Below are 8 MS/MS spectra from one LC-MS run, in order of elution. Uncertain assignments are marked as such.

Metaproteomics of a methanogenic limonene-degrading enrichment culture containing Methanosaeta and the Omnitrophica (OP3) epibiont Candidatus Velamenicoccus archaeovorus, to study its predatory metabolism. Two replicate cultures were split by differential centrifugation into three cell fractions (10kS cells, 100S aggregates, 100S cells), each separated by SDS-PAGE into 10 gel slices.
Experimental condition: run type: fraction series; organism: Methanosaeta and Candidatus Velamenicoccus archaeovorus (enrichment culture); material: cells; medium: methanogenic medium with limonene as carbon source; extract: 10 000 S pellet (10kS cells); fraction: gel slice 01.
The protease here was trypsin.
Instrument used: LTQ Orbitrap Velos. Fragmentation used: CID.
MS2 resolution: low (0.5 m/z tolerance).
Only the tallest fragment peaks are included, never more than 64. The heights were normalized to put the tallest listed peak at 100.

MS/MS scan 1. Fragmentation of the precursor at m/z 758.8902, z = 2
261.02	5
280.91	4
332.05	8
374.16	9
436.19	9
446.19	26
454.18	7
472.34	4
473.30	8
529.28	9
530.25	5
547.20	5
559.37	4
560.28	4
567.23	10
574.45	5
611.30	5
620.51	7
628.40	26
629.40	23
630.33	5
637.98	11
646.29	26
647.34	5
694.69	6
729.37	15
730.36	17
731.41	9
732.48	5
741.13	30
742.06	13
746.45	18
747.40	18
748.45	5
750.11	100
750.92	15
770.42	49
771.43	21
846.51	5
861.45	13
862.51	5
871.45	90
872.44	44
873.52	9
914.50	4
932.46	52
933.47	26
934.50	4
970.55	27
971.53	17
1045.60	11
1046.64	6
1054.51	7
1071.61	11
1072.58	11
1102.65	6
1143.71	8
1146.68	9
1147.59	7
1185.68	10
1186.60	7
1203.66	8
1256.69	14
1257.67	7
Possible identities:
1. PYANTVTPIADGAAR 0.99
Annotated peaks: {"b2": 261.02, "b3": 332.05, "y4": 374.16, "y9^2+": 436.19, "b4": 446.19, "b5-H2O": 529.28, "b5": 547.20, "y6": 560.28, "b6-H2O": 628.40, "b6": 646.29, "b6 M+1": 647.34, "b7-H2O": 729.37, "b7-NH3": 730.36, "b7-NH3 M+1": 731.41, "b7": 747.40, "b7 M+1": 748.45, "p-H2O^2+": 750.11, "y8": 770.42, "y8 M+1": 771.43, "y9": 871.45, "y9 M+1": 872.44, "y10": 970.55, "y10 M+1": 971.53, "y11-NH3": 1054.51, "y11": 1071.61, "b11": 1143.71, "y12": 1185.68, "y12 M+1": 1186.60, "y13": 1256.69, "y13 M+1": 1257.67}

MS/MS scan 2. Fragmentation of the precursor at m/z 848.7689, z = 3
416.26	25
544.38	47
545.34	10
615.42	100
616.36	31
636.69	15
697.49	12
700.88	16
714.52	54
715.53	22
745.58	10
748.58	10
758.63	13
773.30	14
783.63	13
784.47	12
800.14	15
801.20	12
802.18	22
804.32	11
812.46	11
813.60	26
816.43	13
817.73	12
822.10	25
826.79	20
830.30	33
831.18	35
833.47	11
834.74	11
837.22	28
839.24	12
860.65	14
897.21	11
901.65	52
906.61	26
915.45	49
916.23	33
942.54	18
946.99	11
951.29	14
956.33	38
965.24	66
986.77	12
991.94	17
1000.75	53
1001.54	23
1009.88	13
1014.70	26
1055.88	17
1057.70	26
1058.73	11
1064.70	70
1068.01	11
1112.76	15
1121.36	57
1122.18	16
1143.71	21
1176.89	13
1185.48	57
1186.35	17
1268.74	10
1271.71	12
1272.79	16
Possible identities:
1. TTGEKEVGVIEGASQDEVVAQLQR at M+1 0.99
Annotated peaks: {"y3": 416.26, "y4": 544.38, "y4 M+1": 545.34, "y5": 615.42, "y5 M+1": 616.36, "b13^2+": 636.69, "y6-NH3": 697.49, "y13^2+": 700.88, "y6": 714.52, "y6 M+1": 715.53, "b7": 745.58, "y7": 813.60, "y15^2+": 822.10, "b9": 901.65, "b18-H2O^2+": 906.61, "b18^2+": 915.45, "y8": 942.54, "b19^2+": 965.24, "b20^2+": 1000.75, "b10": 1014.70, "y9": 1057.70, "y9 M+1": 1058.73, "b21^2+": 1064.70, "b22^2+": 1121.36, "b11": 1143.71, "b23^2+ or y10": 1185.48, "b13": 1271.71, "y11": 1272.79}

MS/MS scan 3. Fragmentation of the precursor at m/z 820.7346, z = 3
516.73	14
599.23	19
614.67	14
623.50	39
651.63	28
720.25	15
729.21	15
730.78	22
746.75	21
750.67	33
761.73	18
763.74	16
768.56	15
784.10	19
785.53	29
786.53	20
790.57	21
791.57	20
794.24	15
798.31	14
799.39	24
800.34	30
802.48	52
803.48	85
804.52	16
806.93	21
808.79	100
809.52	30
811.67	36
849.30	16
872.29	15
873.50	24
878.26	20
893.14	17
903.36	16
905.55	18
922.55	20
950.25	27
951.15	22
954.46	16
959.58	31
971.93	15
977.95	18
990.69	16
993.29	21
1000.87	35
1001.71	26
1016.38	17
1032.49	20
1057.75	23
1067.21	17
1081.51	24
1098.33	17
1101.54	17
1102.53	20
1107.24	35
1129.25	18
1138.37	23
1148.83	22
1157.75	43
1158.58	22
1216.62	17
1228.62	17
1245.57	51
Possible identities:
1. AGTVTLDGTGQTISGN[Deamidated]NSFYNLTK 0.45
2. AGTVTLDGTGQTISGNN[Deamidated]SFYNLTK 0.35
3. AGTVTLDGTGQTISGNNSFYN[Deamidated]LTK 0.10
Localization is not certain.
Annotated peaks under the best match: {"y11^2+": 623.50, "y6": 785.53, "b10 or y16^2+": 873.50, "y18^2+": 959.58, "y19^2+": 1016.38, "y9": 1101.54, "b12": 1102.53, "b22^2+": 1107.24, "b23^2+": 1157.75, "y11-NH3": 1228.62, "y11": 1245.57}

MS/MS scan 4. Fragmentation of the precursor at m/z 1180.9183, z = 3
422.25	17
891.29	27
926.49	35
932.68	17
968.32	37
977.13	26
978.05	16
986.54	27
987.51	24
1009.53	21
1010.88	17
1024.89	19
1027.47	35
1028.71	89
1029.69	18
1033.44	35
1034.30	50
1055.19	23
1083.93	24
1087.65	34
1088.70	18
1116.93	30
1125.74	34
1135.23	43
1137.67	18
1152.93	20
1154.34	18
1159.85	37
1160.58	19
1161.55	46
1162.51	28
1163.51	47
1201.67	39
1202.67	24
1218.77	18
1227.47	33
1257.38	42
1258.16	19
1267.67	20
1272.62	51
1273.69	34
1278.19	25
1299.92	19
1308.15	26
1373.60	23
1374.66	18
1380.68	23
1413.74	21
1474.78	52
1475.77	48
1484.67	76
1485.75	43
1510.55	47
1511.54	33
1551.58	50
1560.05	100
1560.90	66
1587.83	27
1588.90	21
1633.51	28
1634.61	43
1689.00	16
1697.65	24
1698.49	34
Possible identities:
1. AGGHSFGGVGVTPAAFAPQATAITTANTGM[Oxidation]NFVFQK at M+1 0.85
Annotated peaks: {"y3": 422.25, "b20^2+": 891.29, "b11": 926.49, "b21-H2O^2+": 932.68, "b22^2+": 977.13, "y8": 986.54, "b12-H2O": 1009.53, "b12": 1027.47, "y19^2+": 1028.71, "b23^2+": 1033.44, "y20-H2O^2+": 1055.19, "b24^2+": 1083.93, "y9": 1087.65, "y9 M+1": 1088.70, "b25-H2O^2+": 1125.74, "y21^2+": 1137.67, "y10": 1201.67, "y10 M+1": 1202.67, "b27^2+": 1227.47, "y24^2+": 1257.38, "y11": 1272.62, "y11 M+1": 1273.69, "y25^2+": 1308.15, "y12": 1373.60, "y12 M+1": 1374.66, "b16": 1413.74, "y13": 1474.78, "y13 M+1": 1475.77, "b17": 1484.67, "b17 M+1": 1485.75, "b32^2+": 1510.55, "b33^2+": 1560.05, "y14": 1587.83, "y14 M+1": 1588.90, "b34^2+": 1633.51, "b35^2+ or y34-H2O^2+": 1697.65}

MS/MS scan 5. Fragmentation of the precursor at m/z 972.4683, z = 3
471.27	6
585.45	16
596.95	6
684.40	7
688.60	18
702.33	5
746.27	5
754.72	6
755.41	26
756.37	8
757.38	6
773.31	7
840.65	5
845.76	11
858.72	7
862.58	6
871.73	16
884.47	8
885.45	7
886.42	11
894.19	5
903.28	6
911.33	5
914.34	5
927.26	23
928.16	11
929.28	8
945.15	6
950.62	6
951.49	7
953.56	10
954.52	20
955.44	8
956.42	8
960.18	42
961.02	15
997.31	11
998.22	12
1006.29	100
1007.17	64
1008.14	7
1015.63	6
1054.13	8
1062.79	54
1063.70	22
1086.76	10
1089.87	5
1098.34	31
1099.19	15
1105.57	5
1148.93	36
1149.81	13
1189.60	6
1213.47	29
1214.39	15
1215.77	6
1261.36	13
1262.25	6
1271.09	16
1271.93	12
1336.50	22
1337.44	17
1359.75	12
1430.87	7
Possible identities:
1. QNMDETALGTYQADAIWVYRPDLSR at M+2 0.90
2. QNMDETALGTYQ[Deamidated]ADAIWVYRPDLSR at M+1 0.10
The 1 Da shift has two readings: isotope or deamidation.
Annotated peaks under the best match: {"b4-H2O": 471.27, "y11^2+": 688.60, "b6-NH3": 702.33, "b7-NH3": 773.31, "y14^2+": 845.76, "b8-NH3": 886.42, "b8": 903.28, "y15^2+": 927.26, "b9": 960.18, "b9 M+1": 961.02, "y17^2+": 1006.29, "y18^2+": 1062.79, "y19^2+": 1098.34, "y20^2+": 1148.93, "y21^2+": 1213.47, "y22^2+": 1271.09, "y23^2+": 1336.50}

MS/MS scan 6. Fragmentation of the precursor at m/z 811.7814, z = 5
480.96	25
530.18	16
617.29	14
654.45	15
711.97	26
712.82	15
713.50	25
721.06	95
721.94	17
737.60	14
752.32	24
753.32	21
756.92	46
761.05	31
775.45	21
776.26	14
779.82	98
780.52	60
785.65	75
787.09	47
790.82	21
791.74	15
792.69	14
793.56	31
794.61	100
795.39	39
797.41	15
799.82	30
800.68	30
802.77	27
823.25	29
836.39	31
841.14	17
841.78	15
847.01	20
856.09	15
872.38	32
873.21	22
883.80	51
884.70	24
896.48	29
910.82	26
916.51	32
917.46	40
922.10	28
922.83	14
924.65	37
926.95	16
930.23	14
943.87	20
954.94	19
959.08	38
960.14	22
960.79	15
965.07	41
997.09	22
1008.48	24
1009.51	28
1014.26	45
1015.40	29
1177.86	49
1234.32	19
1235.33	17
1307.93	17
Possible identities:
1. NYHAWDPMFENQTNGHIINALFPQSNAHNIDLM[Oxidation]GK at M+1 0.75
2. NYHAWDPMFENQTN[Deamidated]GHIINALFPQSNAHNIDLM[Oxidation]GK 0.05
The 1 Da shift has two readings: isotope or deamidation.
Annotated peaks under the best match: {"b6": 787.09, "y23^3+": 841.14, "y24^3+": 883.80, "y9": 1014.26, "y9 M+1": 1015.40, "b20^2+": 1177.86, "b21^2+": 1234.32, "b22^2+ or y34-H2O^3+": 1307.93}

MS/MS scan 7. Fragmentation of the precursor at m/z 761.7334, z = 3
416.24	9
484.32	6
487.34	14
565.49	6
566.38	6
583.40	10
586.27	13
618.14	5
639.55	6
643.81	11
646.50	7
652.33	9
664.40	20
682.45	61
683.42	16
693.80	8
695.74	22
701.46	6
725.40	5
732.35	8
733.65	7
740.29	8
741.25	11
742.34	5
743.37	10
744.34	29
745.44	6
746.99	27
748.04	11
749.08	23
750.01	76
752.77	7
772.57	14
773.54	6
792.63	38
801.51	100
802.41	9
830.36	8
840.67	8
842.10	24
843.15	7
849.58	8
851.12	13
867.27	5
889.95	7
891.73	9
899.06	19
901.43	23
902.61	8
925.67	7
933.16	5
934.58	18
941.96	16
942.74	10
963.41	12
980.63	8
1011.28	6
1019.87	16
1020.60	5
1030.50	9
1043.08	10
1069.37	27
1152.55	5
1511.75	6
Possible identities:
1. APTITVVSPNN[Deamidated]GTEEWVAGLVK 0.95
Annotated peaks: {"y4": 416.24, "b5": 484.32, "y5": 487.34, "b6-H2O": 565.49, "b6": 583.40, "y6": 586.27, "y12^2+": 652.33, "b7-H2O": 664.40, "b7": 682.45, "b7 M+1": 683.42, "y14-H2O^2+": 749.08, "y7": 772.57, "y7 M+1": 773.54, "y15-H2O^2+": 792.63, "y15^2+": 801.51, "b16-H2O^2+": 840.67, "y16-H2O^2+": 842.10, "b16^2+": 849.58, "y16^2+": 851.12, "b17-H2O^2+": 889.95, "b17^2+": 899.06, "y8": 901.43, "y8 M+1": 902.61, "b18-H2O^2+": 925.67, "b18^2+": 934.58, "y18-H2O^2+": 941.96, "b19^2+ or b10-NH3": 963.41, "b10": 980.63, "b20^2+": 1019.87, "y9": 1030.50, "b21^2+": 1069.37, "b12": 1152.55, "b15": 1511.75}

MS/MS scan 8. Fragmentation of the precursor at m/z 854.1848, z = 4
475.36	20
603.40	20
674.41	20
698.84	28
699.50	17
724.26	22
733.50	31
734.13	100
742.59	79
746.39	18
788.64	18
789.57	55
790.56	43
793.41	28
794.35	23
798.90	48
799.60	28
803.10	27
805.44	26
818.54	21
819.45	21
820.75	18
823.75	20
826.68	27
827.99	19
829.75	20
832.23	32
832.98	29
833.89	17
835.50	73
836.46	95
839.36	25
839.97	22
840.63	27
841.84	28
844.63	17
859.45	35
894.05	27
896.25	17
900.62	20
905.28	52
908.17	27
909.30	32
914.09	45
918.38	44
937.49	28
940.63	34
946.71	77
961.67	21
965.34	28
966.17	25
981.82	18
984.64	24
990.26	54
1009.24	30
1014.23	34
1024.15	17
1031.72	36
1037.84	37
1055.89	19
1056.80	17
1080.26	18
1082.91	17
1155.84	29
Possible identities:
1. DLDTMSAALNAAEMGILVLSTVHTVNAAQTAQR at M+1 0.98
Annotated peaks: {"y4": 475.36, "y5": 603.40, "y6": 674.41, "b7": 734.13, "y14^2+": 742.59, "y15^2+": 798.90, "b16^2+": 803.10, "b8": 805.44, "y8": 859.45, "y17^2+": 905.28, "b18^2+": 909.30, "b9": 918.38, "y28^3+": 946.71, "y18^2+": 961.67, "y19^2+": 990.26, "b20^2+": 1009.24, "y20^2+": 1055.89, "y22^2+": 1155.84}